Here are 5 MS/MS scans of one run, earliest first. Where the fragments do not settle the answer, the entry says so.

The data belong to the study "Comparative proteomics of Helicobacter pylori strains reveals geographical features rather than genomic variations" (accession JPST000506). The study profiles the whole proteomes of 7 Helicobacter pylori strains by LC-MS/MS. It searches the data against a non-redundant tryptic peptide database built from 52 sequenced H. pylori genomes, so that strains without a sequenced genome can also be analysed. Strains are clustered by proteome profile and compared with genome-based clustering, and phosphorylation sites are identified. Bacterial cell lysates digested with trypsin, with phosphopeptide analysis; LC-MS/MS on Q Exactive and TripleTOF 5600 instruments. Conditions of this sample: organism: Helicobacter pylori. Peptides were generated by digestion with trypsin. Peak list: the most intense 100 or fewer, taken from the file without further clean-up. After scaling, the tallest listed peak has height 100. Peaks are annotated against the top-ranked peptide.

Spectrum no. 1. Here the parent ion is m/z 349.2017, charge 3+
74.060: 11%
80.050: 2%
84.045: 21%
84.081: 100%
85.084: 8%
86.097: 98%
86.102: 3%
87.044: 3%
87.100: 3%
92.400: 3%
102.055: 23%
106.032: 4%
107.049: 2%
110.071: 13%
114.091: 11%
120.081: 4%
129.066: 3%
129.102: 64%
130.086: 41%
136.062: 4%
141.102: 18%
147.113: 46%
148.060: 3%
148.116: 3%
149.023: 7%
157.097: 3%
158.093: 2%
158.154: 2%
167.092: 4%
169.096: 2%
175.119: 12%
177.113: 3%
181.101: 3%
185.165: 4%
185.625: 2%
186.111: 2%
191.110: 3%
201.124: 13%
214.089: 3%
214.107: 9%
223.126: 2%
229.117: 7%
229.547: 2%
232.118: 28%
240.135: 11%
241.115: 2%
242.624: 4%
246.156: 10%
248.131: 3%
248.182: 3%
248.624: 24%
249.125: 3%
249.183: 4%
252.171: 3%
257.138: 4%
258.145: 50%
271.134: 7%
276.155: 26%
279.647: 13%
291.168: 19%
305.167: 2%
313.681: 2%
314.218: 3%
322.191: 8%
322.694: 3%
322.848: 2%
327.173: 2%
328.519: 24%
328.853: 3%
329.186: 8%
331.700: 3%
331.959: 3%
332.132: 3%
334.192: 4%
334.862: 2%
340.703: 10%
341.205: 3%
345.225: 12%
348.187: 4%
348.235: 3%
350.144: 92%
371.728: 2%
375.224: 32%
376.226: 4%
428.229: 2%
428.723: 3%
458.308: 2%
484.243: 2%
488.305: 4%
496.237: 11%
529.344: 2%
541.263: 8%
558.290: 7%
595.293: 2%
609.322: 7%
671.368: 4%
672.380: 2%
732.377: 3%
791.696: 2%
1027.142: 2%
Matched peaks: 147.113 = y1, 74.060 = y1^2+, 276.155 = y2, 375.224 = y3, 488.305 = y4, 732.377 = y6, 314.218 = b2, 558.290 = b4, 279.647 = b4^2+, 671.368 = b5, 129.102 = y1-18, 130.086 = y1-17, 258.145 = y2-18, 541.263 = b4-17, 271.134 = b4-17^2+, 84.045 = immonium E-18, 84.081 = immonium K-17, 86.097 = immonium L/I, 102.055 = immonium E, 85.084 = immonium K-17 isotope, 87.100 = immonium L/I isotope, 148.116 = y1 isotope, 376.226 = y3 isotope
Interpretation: (cam)-KKEDLVEK, very weak, 35%; KK(cam)EDLVEK, very weak, 15%; K(cam)KEDLVEK, very weak, 15%
Measured neutral mass: 1044.583 Da

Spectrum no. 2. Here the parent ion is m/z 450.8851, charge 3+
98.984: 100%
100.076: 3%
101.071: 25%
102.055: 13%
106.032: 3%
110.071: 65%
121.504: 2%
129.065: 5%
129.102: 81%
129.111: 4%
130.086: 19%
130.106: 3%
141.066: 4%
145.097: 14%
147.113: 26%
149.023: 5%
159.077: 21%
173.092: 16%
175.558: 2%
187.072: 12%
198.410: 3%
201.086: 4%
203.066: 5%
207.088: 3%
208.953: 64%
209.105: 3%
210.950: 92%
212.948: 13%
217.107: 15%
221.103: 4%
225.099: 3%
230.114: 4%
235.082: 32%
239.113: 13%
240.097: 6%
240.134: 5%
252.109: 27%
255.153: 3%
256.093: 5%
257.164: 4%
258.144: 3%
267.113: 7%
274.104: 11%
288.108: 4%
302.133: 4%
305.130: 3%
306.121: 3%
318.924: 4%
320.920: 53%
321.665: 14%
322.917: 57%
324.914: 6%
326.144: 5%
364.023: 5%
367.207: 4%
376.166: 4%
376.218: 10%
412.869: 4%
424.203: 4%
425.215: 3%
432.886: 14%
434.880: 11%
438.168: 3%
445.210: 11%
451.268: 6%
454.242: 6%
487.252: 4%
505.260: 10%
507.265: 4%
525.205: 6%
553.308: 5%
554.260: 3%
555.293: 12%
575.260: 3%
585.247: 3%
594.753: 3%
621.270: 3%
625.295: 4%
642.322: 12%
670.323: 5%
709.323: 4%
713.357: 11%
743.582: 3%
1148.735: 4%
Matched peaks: 147.113 = y1, 376.218 = y3, 505.260 = y4, 642.322 = y5, 321.665 = y5^2+, 713.357 = y6, 412.869 = y11^3+, 252.109 = b2, 438.168 = b4, 525.205 = b5, 709.323 = b7, 129.102 = y1-18, 130.086 = y1-17, 258.144 = y2-17, 487.252 = y4-18, 625.295 = y5-17, 235.082 = b2-17, 305.130 = b3-18, 306.121 = b3-17, 621.270 = b6-17, 445.210 = prec-17^3+, 256.093 = int(ADS-18), 274.104 = int(ADS), 101.071 = immonium Q, 110.071 = immonium H, 130.106 = y1-18 isotope
Interpretation: NHADSLAHQ(deam)TQK, strong, 95%
Modified residues: deamidation on Q9; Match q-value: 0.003; Organism: Helicobacter pylori; Measured neutral mass: 1349.633 Da; Residues the ladder does not order: A3-D4, T10-Q11

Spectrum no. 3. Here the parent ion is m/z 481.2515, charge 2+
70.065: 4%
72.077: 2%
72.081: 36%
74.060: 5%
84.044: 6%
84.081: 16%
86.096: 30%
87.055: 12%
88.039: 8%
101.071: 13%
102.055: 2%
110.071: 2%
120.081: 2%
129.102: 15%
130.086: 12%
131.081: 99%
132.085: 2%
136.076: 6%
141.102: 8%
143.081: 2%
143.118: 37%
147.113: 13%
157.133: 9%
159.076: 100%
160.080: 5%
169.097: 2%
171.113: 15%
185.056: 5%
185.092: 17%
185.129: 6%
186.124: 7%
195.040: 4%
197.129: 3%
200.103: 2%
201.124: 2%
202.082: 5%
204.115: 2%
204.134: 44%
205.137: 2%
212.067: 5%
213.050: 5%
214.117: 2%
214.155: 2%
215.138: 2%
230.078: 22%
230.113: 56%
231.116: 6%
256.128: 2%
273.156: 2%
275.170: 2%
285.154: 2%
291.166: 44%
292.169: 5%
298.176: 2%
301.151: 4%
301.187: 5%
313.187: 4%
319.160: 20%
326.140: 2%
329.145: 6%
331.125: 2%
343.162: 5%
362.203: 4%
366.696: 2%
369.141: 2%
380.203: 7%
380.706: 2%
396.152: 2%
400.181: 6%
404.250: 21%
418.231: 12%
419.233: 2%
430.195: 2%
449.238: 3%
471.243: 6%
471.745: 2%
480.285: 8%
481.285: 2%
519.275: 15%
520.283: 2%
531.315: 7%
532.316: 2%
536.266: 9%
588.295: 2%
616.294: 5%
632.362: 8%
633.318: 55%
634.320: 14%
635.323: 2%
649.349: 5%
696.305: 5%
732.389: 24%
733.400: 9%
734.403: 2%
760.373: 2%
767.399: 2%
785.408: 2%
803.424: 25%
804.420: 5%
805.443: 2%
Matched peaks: none
Interpretation: none found
Measured neutral mass: 960.488 Da

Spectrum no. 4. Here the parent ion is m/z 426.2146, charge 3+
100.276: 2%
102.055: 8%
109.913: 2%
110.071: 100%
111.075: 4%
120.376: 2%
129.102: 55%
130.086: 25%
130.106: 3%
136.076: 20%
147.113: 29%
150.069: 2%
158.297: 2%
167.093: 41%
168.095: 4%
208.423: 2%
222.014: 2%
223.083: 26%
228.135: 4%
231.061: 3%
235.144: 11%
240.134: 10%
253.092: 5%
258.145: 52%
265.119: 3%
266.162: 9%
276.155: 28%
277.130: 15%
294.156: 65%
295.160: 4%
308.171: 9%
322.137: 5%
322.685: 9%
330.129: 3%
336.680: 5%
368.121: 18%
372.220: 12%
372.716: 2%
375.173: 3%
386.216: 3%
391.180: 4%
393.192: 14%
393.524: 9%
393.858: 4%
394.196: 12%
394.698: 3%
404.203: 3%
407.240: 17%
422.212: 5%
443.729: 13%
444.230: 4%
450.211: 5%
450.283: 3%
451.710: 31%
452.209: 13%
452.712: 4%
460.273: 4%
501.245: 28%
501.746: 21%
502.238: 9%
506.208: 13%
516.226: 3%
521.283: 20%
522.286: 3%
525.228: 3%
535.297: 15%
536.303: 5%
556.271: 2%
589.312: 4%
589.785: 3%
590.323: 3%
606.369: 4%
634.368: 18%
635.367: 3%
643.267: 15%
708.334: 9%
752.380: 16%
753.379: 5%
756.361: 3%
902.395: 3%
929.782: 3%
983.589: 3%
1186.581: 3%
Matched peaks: 147.113 = y1, 276.155 = y2, 391.180 = y3, 506.208 = y4, 643.267 = y5, 322.137 = y5^2+, 294.156 = b2, 407.240 = b3, 521.283 = b4, 634.368 = b5, 386.216 = b6^2+, 443.729 = b7^2+, 501.245 = b8^2+, 130.086 = y1-17, 258.145 = y2-18, 129.102 = a1, 266.162 = a2, 606.369 = a5, 228.135 = int(LN), 231.061 = int(DD), 253.092 = int(HD), 368.121 = int(HDD), 102.055 = immonium E, 110.071 = immonium H, 111.075 = immonium H isotope, 130.106 = a1 isotope, 295.160 = b2 isotope, 444.230 = b7^2+ isotope, 501.746 = b8^2+ isotope, 522.286 = b4 isotope, 635.367 = b5 isotope
Interpretation: (cam)-VHLNLHDDEK, weak, 45%; VH(cam)LNLHDDEK, very weak, 30%
Measured neutral mass: 1275.622 Da

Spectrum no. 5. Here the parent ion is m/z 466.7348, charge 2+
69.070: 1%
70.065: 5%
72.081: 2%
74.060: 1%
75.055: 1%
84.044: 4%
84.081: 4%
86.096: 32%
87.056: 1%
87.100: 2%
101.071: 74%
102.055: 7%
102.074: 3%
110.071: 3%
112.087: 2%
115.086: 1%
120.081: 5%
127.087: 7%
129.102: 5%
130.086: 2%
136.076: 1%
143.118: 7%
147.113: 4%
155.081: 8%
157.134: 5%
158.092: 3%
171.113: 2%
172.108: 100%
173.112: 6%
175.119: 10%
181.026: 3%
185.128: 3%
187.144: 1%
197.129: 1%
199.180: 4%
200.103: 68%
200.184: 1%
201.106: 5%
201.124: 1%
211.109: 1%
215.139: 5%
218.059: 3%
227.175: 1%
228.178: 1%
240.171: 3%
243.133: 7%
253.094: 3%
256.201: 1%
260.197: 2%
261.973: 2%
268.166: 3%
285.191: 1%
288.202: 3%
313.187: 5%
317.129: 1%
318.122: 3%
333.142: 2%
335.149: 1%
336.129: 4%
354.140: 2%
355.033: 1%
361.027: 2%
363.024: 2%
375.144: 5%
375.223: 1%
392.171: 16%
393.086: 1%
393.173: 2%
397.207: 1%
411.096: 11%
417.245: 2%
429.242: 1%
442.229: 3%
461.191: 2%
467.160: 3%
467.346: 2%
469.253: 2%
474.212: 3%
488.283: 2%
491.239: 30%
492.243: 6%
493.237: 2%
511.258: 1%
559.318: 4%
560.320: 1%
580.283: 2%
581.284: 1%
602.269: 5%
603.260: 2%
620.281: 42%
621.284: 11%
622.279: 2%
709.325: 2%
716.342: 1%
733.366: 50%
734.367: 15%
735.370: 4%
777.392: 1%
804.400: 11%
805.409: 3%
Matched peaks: 175.119 = y1, 335.149 = y2, 392.171 = y3, 491.239 = y4, 620.281 = y5, 733.366 = y6, 804.400 = y7, 200.103 = b2, 313.187 = b3, 442.229 = b4, 158.092 = y1-17, 318.122 = y2-17, 375.144 = y3-17, 474.212 = y4-17, 602.269 = y5-18, 603.260 = y5-17, 716.342 = y6-17, 101.071 = a1, 172.108 = a2, 285.191 = a3, 157.134 = int(AI-28), 185.128 = int(AI), 215.139 = int(IE-28), 218.059 = int(GC(cam)), 243.133 = int(IE), 317.129 = int(VGC(cam)), 72.081 = immonium V, 84.044 = immonium E-18, 86.096 = immonium L/I, 102.055 = immonium E, 112.087 = immonium R-17, 87.100 = immonium L/I isotope, 102.074 = a1 isotope, 173.112 = a2 isotope, 201.106 = b2 isotope, 393.173 = y3 isotope, 492.243 = y4 isotope, 621.284 = y5 isotope, 734.367 = y6 isotope, 735.370 = y6 2nd isotope, 805.409 = y7 isotope
Interpretation: (cam)-AAIEVGC(cam)R, strong, 90%
Modified residues: carbamidomethylation on the N-terminus and carbamidomethylation on C7; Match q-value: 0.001; Measured neutral mass: 931.455 Da; Residues the ladder does not order: none